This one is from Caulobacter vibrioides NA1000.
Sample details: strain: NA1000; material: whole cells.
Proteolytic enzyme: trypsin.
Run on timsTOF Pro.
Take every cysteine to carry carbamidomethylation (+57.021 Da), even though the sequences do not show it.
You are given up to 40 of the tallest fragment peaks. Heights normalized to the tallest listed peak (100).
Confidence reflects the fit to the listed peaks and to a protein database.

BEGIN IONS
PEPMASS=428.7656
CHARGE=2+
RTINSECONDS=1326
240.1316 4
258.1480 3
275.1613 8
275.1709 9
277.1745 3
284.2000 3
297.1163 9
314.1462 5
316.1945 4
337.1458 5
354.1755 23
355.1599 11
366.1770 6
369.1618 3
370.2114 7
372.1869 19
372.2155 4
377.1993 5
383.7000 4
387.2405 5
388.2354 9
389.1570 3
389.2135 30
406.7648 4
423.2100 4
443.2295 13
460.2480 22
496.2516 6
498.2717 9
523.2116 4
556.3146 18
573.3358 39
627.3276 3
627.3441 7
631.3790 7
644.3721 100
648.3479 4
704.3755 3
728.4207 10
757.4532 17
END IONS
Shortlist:
1. VLAIANQK (near certain, 99%)
Chemical formula: C38H69N11O11 | Calculated mass: 855.5178 Da | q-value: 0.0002 | From protein: Chromosome partitioning protein ParA (parA, B8GW31) | Species: Caulobacter vibrioides | Order not fixed by the main ion series: Q7-K8
Fragment assignments: 644.3721: y6 | 573.3358: y5 | 389.2135: y3 | 460.2480: y4 | 372.1869: y3-NH3 | 556.3146: y5-NH3 | 757.4532: y7 | 443.2295: y4-NH3 | 275.1709: y2 | 627.3441: y6-NH3 | 314.1462: int ANQ | 258.1480: y2-NH3 | 284.2000: b3